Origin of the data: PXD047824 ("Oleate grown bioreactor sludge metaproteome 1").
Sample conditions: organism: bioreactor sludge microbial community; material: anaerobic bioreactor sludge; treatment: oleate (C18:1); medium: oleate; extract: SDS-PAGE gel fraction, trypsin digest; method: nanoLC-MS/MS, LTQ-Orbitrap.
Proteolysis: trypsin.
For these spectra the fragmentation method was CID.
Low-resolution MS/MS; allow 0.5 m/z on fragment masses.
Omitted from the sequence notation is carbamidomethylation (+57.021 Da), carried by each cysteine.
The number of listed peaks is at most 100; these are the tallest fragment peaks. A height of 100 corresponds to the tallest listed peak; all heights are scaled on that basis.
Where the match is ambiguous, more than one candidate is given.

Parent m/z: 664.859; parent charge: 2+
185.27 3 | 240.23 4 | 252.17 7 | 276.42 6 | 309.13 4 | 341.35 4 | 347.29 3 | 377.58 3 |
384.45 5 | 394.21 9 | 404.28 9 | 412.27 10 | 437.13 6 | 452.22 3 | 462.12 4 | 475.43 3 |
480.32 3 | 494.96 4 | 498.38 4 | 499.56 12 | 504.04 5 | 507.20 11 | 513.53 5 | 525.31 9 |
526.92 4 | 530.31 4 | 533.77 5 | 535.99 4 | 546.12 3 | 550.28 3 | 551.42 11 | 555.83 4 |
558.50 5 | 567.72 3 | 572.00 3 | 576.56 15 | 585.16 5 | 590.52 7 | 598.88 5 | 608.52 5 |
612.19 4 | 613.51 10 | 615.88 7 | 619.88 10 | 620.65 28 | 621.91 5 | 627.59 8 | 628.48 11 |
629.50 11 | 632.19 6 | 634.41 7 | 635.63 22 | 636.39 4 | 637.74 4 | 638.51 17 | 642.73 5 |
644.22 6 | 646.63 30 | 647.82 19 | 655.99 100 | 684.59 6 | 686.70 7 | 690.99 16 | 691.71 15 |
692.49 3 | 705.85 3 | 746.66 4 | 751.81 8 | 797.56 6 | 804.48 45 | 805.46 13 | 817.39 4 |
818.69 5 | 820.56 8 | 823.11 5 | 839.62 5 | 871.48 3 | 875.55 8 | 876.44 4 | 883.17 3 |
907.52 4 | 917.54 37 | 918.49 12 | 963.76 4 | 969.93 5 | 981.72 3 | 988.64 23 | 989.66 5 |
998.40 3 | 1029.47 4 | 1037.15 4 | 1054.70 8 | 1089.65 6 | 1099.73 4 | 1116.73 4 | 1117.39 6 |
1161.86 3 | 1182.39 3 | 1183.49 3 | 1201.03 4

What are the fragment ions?
276.42 [y2], 347.29 [y3], 404.28 [y4], 475.43 [y5], 576.56 [y6], 804.48 [y8], 917.54 [y9], 988.64 [y10], 1089.65 [y11], 629.50 [y13^2+], 240.23 [b3], 341.35 [b4], 412.27 [b5], 525.31 [b6], 638.51 [b7], 394.21 [b5-18], 507.20 [b6-18], 907.52 [b10-18], 620.65 [y13-18^2+ or b7-18], 655.99 [p-18^2+], 805.46 [y8 M+1], 918.49 [y9 M+1], 989.66 [y10 M+1]

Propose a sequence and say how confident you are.
1. APATAIIDTAGAEK (0.99)

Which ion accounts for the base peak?
m/z 655.99 is identified as p-18^2+, representing the whole peptide after loss of water.

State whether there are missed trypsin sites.
Missed cleavages: none.

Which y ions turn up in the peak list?
y2, y3, y4, y5, y6, y8, y9, y10, y11 and y13.